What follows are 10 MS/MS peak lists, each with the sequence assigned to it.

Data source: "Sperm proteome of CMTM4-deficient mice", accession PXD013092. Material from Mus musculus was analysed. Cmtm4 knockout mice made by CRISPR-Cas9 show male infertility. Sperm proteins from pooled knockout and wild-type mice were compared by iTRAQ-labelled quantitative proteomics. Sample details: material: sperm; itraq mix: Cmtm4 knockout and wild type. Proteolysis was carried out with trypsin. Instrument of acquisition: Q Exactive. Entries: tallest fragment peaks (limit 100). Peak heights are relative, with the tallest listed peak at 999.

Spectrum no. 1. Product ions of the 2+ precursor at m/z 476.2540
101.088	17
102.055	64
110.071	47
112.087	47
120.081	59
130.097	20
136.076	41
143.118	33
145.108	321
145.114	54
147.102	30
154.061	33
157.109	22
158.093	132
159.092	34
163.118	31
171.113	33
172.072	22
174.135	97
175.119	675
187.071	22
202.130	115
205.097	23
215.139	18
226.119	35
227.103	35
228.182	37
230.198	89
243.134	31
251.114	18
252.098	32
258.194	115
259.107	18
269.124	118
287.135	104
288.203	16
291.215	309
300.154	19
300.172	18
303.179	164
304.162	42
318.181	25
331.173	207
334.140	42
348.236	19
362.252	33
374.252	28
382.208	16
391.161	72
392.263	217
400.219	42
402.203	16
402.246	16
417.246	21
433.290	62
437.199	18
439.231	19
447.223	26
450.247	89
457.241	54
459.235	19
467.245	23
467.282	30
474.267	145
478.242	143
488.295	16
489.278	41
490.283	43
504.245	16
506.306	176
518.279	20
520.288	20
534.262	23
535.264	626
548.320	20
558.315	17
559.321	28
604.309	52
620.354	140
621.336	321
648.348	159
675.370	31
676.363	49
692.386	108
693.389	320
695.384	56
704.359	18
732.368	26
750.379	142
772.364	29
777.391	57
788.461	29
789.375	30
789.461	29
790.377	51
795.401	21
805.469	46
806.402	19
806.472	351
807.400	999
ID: [iTRAQ4plex]-GEFGLER [99%]
Calculated monoisotopic mass: 950.4943 Da | Bonds covered: 6 of 6
Assignments: immonium E at 102.055; immonium R-NH3 at 112.087; immonium F at 120.081; internal GL-CO at 143.118; intact tag at 145.108; y1-H2O at 157.109; y1-NH3 at 158.093; internal GL at 171.113; a1 at 174.135; y1 at 175.119; b1 at 202.130; internal FG at 205.097; internal LE-CO at 215.139; internal LE at 243.134; y2-NH3 at 287.135; internal GLE at 300.154; a2 at 303.179; y2 at 304.162; internal FGL at 318.181; b2 at 331.173; internal EFG at 334.140; y3-NH3 at 400.219; y3 at 417.246; internal EFGL at 447.223; a3 at 450.247; y4-NH3 at 457.241; precursor-H2O^2+ at 467.245; y4 at 474.267; b3 at 478.242; b4 at 535.264; y5-NH3 at 604.309; a5 at 620.354; y5 at 621.336; b5 at 648.348; y6-H2O at 732.368; y6 at 750.379; b6 at 777.391

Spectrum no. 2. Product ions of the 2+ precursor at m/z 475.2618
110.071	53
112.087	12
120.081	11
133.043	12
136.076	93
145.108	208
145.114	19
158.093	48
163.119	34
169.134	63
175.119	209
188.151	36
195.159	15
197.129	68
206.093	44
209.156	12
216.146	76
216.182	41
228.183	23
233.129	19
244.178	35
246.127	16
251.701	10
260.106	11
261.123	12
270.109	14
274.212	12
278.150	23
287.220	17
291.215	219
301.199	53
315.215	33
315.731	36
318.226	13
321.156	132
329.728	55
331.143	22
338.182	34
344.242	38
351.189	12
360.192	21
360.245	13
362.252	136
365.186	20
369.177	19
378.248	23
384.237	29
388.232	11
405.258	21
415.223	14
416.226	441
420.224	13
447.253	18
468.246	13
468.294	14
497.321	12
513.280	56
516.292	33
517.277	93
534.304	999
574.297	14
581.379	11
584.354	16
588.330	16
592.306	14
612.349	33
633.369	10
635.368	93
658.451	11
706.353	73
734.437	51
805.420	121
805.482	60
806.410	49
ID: [iTRAQ4plex]-VGDPVYR [90%]
Calculated monoisotopic mass: 948.5151 Da | Bonds covered: 6 of 6
Assignments: immonium R-NH3 at 112.087; immonium Y at 136.076; intact tag at 145.108; y1-NH3 at 158.093; internal PV-CO at 169.134; y1 at 175.119; internal PV at 197.129; a1 at 216.182; b1 at 244.178; internal GDP at 270.109; b2 at 301.199; y2-NH3 at 321.156; y2 at 338.182; internal PVY at 360.192; internal GDPV at 369.177; a3 at 388.232; b3 at 416.226; y3-NH3 at 420.224; b4 at 513.280; y4-H2O at 516.292; y4-NH3 at 517.277; y4 at 534.304; a5 at 584.354; b5 at 612.349; y6 at 706.353

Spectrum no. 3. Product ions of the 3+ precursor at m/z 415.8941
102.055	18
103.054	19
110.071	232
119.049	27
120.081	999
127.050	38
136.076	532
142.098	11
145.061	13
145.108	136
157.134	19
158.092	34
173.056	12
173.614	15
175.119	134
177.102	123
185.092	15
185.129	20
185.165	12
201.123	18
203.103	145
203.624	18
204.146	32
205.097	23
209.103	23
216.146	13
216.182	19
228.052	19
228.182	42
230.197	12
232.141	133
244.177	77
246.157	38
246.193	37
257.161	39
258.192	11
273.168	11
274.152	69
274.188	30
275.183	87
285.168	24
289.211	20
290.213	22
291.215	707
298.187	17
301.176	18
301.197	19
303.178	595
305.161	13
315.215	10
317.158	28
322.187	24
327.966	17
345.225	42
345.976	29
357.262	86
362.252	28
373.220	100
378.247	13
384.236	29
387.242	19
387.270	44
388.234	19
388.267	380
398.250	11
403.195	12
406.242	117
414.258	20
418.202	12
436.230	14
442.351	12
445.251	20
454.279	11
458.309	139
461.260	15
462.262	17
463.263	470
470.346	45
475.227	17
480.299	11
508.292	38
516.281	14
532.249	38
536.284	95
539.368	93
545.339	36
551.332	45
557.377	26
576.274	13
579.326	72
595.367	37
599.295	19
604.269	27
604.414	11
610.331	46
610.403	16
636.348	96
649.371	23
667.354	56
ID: [iTRAQ4plex]-SAIYGFGDK[iTRAQ4plex] [99%]
Calculated monoisotopic mass: 1244.6645 Da | Bonds covered: 7 of 8
Assignments: immonium F at 120.081; immonium Y at 136.076; internal GD-CO at 145.061; intact tag at 145.108; internal AI-CO at 157.134; internal GD at 173.056; internal GF-CO at 177.102; internal AI at 185.129; y2^2+ at 203.624; a1 at 204.146; internal GF at 205.097; b1 at 232.141; y1-NH3 at 274.188; a2 at 275.183; b2-H2O at 285.168; y1 at 291.215; b2 at 303.178; y2-H2O at 388.234; a3 at 388.267; b3-H2O at 398.250; y2 at 406.242; y3-H2O at 445.251; y3 at 463.263; a4 at 551.332; b4 at 579.326; y4 at 610.331; b5 at 636.348; y5 at 667.354

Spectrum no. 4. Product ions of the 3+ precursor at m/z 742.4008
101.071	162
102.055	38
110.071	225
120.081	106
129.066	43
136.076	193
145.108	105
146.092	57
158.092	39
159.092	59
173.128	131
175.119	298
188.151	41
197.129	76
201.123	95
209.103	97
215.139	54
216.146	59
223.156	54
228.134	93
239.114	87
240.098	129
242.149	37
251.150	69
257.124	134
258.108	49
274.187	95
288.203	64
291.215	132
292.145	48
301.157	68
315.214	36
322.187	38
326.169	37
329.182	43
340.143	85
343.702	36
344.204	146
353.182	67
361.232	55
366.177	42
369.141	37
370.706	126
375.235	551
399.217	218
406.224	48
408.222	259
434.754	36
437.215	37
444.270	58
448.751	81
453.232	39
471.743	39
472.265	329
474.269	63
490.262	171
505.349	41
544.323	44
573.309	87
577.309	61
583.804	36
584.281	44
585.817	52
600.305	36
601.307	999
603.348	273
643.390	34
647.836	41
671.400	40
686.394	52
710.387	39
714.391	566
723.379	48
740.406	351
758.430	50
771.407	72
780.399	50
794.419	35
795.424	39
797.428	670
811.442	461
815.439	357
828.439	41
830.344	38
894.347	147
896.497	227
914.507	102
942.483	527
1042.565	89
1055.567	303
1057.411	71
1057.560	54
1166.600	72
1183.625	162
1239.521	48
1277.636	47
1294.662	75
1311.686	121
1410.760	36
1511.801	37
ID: [iTRAQ4plex]-AQQEITVQQLMAHLDSIR [99%]
Calculated monoisotopic mass: 2224.1756 Da | Bonds covered: 17 of 17
Assignments: immonium Q at 101.071; immonium E at 102.055; immonium H at 110.071; intact tag at 145.108; y1-NH3 at 158.092; internal TV-CO at 173.128; y1 at 175.119; a1 at 188.151; internal IT-H2O at 197.129; internal TV at 201.123; internal AH at 209.103; internal IT at 215.139; b1 at 216.146; internal HL-CO at 223.156; internal VQ at 228.134; internal QE-H2O at 240.098; internal QL at 242.149; internal HL at 251.150; internal QQ at 257.124; internal QE at 258.108; y2 at 288.203; internal AHL at 322.187; internal TVQ at 329.182; internal MAH at 340.143; b2 at 344.204; internal HLD at 366.177; y6^2+ at 370.706; y3 at 375.235; y7^2+ at 406.224; internal AHLD at 437.215; a3 at 444.270; y8^2+ at 471.743; b3 at 472.265; y4 at 490.262; a4 at 573.309; y10-NH3^2+ at 583.804; b4-NH3 at 584.281; b4 at 601.307; y5 at 603.348; y11-NH3^2+ at 647.836; a5 at 686.394; b5 at 714.391; y6-NH3 at 723.379; y6 at 740.406; y7-NH3 at 794.419; b6-H2O at 797.428; y7 at 811.442; b6 at 815.439; b7-H2O at 896.497; b7 at 914.507; y8 at 942.483; b8 at 1042.565; y9 at 1055.567; y10-NH3 at 1166.600; y10 at 1183.625; y11-NH3 at 1294.662; y11 at 1311.686; y12 at 1410.760; y13 at 1511.801

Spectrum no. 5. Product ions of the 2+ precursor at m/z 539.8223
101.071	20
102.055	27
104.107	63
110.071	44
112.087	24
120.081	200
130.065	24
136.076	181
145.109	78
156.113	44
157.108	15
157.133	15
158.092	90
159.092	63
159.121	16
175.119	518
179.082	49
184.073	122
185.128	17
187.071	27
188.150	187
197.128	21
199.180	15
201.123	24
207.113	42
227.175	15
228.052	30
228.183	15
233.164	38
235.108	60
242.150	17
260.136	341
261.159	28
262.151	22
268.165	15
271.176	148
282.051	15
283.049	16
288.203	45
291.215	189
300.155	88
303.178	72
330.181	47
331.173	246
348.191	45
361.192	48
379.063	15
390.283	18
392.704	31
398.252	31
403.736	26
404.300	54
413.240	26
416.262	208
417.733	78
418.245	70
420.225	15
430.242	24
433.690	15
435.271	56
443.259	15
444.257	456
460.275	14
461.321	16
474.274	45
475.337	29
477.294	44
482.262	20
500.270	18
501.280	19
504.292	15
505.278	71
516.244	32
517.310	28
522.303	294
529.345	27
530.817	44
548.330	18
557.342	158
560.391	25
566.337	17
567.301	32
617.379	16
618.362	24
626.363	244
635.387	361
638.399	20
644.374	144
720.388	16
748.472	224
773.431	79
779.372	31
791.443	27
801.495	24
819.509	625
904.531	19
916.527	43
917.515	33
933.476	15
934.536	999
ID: [iTRAQ4plex]-DALISFLR [99%]
Calculated monoisotopic mass: 1077.6304 Da | Bonds covered: 7 of 7
Assignments: immonium R-NH3 at 112.087; immonium F at 120.081; intact tag at 145.109; y1-H2O at 157.108; internal AL-CO at 157.133; y1-NH3 at 158.092; y1 at 175.119; internal AL at 185.128; internal LI-CO at 199.180; internal IS at 201.123; internal SF-CO at 207.113; internal LI at 227.175; internal FL-CO at 233.164; internal SF at 235.108; b1 at 260.136; internal FL at 261.159; y2-NH3 at 271.176; y2 at 288.203; a2 at 303.178; internal ISF-H2O at 330.181; b2 at 331.173; internal ISF at 348.191; a3 at 416.262; y3-NH3 at 418.245; y3 at 435.271; b3 at 444.257; y4-H2O at 504.292; y4-NH3 at 505.278; y4 at 522.303; a4 at 529.345; precursor-H2O^2+ at 530.817; b4 at 557.342; y5-H2O at 617.379; y5-NH3 at 618.362; b5-H2O at 626.363; y5 at 635.387; b5 at 644.374; y6 at 748.472; b6-H2O at 773.431; b6 at 791.443; y7-H2O at 801.495; y7 at 819.509; b7 at 904.531

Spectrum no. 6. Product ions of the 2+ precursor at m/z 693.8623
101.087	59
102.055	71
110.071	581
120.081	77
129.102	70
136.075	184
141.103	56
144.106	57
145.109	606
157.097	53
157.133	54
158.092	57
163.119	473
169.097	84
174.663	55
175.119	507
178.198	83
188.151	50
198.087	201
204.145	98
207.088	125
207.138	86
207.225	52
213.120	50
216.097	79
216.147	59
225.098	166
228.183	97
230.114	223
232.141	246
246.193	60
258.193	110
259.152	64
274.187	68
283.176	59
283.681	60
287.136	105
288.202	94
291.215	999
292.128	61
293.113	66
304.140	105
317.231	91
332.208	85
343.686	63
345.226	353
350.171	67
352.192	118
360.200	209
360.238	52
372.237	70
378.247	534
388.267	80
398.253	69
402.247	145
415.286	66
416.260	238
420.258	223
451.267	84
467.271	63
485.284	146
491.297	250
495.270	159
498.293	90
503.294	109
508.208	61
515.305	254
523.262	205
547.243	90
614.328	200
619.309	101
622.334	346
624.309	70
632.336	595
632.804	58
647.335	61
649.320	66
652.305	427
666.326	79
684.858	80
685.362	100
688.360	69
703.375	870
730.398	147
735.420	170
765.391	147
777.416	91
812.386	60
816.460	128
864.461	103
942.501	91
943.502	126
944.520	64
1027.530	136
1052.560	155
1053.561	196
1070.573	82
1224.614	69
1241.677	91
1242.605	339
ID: [iTRAQ4plex]-SQYEIMAEK[iTRAQ4plex] [99%]
Calculated monoisotopic mass: 1385.7104 Da | Bonds covered: 8 of 8
Assignments: immonium E at 102.055; immonium Y at 136.075; intact tag at 145.109; a1 at 204.145; b1 at 232.141; y1-NH3 at 274.187; y1 at 291.215; a2 at 332.208; b2 at 360.200; y2-H2O at 402.247; y2 at 420.258; y3 at 491.297; a3 at 495.270; b3 at 523.262; y4 at 622.334; a4 at 624.309; b4 at 652.305; precursor-H2O^2+ at 684.858; precursor-H2O^2+ isotope at 685.362; y5 at 735.420; b5 at 765.391; y6 at 864.461; y7 at 1027.530

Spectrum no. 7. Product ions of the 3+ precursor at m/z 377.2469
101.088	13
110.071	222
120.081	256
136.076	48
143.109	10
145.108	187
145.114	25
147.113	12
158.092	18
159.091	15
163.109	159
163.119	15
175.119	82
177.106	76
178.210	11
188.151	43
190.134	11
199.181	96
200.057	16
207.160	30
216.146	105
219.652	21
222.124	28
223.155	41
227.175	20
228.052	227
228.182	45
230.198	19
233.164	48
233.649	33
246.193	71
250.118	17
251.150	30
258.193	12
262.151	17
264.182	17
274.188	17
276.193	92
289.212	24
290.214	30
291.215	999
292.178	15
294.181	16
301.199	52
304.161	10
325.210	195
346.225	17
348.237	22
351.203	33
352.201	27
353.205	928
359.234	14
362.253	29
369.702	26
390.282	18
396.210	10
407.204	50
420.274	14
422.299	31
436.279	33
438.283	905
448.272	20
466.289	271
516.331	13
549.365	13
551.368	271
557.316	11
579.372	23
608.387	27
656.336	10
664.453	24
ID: [iTRAQ4plex]-AHLILFK[iTRAQ4plex] [90%]
Calculated monoisotopic mass: 1128.7263 Da | Bonds covered: 6 of 6
Assignments: immonium H at 110.071; immonium F at 120.081; intact tag at 145.108; b2^2+ at 177.106; a1 at 188.151; internal LI-CO at 199.181; b1 at 216.146; internal HL-CO at 223.155; internal LI at 227.175; b3^2+ at 233.649; internal HL at 251.150; y1-NH3 at 274.188; y1 at 291.215; a2 at 325.210; b2 at 353.205; y2-H2O at 420.274; y2 at 438.283; b3 at 466.289; y3 at 551.368; b4 at 579.372; y4 at 664.453

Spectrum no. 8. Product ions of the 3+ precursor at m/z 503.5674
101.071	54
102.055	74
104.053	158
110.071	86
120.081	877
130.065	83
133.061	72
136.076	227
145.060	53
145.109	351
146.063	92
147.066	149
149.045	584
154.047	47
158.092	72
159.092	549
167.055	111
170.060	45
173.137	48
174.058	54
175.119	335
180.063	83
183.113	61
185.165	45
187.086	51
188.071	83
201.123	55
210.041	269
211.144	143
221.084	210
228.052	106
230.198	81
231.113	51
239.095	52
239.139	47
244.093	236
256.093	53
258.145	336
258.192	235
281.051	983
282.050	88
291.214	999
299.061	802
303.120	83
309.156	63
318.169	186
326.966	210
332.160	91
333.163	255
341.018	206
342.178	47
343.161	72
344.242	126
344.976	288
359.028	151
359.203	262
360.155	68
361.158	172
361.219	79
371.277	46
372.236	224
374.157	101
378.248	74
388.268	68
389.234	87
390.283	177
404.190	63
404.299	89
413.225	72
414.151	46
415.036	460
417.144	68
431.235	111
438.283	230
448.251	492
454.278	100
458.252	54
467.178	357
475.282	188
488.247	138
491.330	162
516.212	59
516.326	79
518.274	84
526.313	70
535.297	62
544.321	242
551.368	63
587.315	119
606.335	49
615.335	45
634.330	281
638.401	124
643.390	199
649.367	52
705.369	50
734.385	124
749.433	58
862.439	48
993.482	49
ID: [Acetyl]-MDQVMQFVEPSR [90%]
Calculated monoisotopic mass: 1507.6799 Da | Bonds covered: 9 of 11
Assignments: immonium Q at 101.071; immonium E at 102.055; immonium M at 104.053; immonium F at 120.081; a1 at 146.063; y1-NH3 at 158.092; b1 at 174.058; y1 at 175.119; y3-NH3 at 342.178; y3 at 359.203; b3 at 417.144; y4 at 488.247; b4 at 516.212; y5 at 587.315; y6 at 734.385; y7 at 862.439; y8 at 993.482

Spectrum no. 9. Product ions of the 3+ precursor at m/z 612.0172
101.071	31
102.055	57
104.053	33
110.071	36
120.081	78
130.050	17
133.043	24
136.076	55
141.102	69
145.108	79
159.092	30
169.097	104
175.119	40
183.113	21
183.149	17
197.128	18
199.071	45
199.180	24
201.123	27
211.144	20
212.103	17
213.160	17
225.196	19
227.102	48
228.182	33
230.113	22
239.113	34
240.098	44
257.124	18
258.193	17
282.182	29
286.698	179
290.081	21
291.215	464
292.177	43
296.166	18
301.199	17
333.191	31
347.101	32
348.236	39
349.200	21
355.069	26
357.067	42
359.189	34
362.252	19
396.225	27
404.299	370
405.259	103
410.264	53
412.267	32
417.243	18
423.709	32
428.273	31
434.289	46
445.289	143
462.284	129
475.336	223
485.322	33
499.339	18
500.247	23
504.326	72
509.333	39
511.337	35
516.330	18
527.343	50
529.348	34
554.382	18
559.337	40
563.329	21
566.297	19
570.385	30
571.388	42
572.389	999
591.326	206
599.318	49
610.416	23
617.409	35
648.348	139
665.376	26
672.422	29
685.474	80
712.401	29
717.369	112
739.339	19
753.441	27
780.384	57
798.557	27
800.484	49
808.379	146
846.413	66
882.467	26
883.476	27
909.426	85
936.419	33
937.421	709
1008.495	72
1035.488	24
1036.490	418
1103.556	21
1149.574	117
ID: [iTRAQ4plex]-FGLEGC[Carbamidomethyl]EVLIPALK[iTRAQ4plex] [99%]
Calculated monoisotopic mass: 1833.0314 Da | Bonds covered: 13 of 13
Assignments: immonium E at 102.055; immonium F at 120.081; immonium C(cam) at 133.043; internal PA-CO at 141.102; intact tag at 145.108; internal PA at 169.097; internal IP-CO at 183.149; internal IP at 211.144; internal VL at 213.160; internal IPA at 282.182; y4^2+ at 286.698; internal C[Carbamidomethyl]E at 290.081; y1 at 291.215; b1 at 292.177; internal EGC[Carbamidomethyl] at 347.101; b2 at 349.200; y2 at 404.299; a3 at 434.289; b3 at 462.284; y3 at 475.336; y4-H2O at 554.382; a4 at 563.329; y4 at 572.389; b4 at 591.326; b5 at 648.348; y5 at 685.474; a6 at 780.384; y6 at 798.557; b6 at 808.379; a7 at 909.426; b7 at 937.421; a8 at 1008.495; b8 at 1036.490; b9 at 1149.574

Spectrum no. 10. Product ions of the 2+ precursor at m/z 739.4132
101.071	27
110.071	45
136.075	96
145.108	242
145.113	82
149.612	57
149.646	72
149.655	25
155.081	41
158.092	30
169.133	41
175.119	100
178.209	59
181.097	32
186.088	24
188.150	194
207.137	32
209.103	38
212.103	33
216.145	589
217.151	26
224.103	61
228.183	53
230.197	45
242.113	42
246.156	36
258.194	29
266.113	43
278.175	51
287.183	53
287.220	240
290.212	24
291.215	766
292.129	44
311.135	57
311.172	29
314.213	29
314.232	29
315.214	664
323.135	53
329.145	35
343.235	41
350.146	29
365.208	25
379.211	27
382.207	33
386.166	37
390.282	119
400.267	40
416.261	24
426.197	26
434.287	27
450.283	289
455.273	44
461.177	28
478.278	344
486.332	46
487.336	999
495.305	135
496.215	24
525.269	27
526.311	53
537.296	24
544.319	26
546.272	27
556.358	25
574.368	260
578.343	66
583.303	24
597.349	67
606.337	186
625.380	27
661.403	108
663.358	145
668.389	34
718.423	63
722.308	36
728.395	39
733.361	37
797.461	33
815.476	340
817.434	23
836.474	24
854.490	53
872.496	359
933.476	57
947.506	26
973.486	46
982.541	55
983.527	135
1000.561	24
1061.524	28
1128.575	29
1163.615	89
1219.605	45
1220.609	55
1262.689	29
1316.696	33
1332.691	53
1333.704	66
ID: [iTRAQ4plex]-AVYQGPGSSPVK[iTRAQ4plex] [99%]
Calculated monoisotopic mass: 1476.8180 Da | Bonds covered: 11 of 11
Assignments: immonium Q at 101.071; immonium Y at 136.075; intact tag at 145.108; internal GP at 155.081; internal QG-CO at 158.092; internal QG at 186.088; a1 at 188.150; internal GPG at 212.103; b1 at 216.145; b1 isotope at 217.151; internal PGS-H2O at 224.103; internal PGS at 242.113; a2 at 287.220; y1 at 291.215; internal YQ at 292.129; b2 at 315.214; internal PGSS at 329.145; y2 at 390.282; internal PGSSP at 426.197; a3 at 450.283; b3 at 478.278; y3 at 487.336; internal PGSSPV at 525.269; y4-H2O at 556.358; y4 at 574.368; a4 at 578.343; b4 at 606.337; y5 at 661.403; b5 at 663.358; y6 at 718.423; y7-H2O at 797.461; y7 at 815.476; b7 at 817.434; y8-H2O at 854.490; y8 at 872.496; b9-H2O at 973.486; y9-H2O at 982.541; y9-NH3 at 983.527; y9 at 1000.561; y10 at 1163.615; y11 at 1262.689